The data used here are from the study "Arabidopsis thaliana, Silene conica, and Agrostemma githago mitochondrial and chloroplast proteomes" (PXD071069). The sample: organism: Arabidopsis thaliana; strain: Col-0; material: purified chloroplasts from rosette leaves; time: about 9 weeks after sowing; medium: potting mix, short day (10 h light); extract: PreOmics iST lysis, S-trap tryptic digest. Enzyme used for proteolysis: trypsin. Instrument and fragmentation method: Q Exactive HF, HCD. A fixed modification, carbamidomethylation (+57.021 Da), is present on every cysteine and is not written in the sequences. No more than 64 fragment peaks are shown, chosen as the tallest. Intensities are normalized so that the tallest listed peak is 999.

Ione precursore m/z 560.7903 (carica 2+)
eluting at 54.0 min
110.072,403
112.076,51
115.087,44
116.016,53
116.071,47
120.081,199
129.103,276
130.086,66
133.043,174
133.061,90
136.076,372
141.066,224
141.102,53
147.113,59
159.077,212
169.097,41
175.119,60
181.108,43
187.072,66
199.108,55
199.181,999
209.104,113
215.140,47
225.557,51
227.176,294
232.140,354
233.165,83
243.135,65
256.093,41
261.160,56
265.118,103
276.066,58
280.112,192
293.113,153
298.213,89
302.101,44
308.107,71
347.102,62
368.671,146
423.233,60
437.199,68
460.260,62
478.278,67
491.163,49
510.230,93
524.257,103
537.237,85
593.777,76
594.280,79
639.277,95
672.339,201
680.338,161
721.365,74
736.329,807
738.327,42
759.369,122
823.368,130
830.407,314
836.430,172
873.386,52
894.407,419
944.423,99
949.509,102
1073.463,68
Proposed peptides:
* LIASPDMM(+15.99)VK, probability 0.55
* LIASPDM(+15.99)MVK, probability 0.40
Positional isomers that this scan does not fully resolve.
Neutral mass: 1119.566 Da
Matched peaks under the best match: 129.103: y1-H2O, 130.086: y1-NH3, 147.113: y1, 199.181: a2, 227.176: b2, 298.213: b3, 368.671: y6++, 460.260: y4-CH4SO, 491.163: PDMM(+15.99) internal, 524.257: y4, 639.277: y5, 672.339: y6-CH4SO, 736.329: y6, 759.369: y7-CH4SO, 823.368: y7, 830.407: y8-CH4SO, 894.407: y8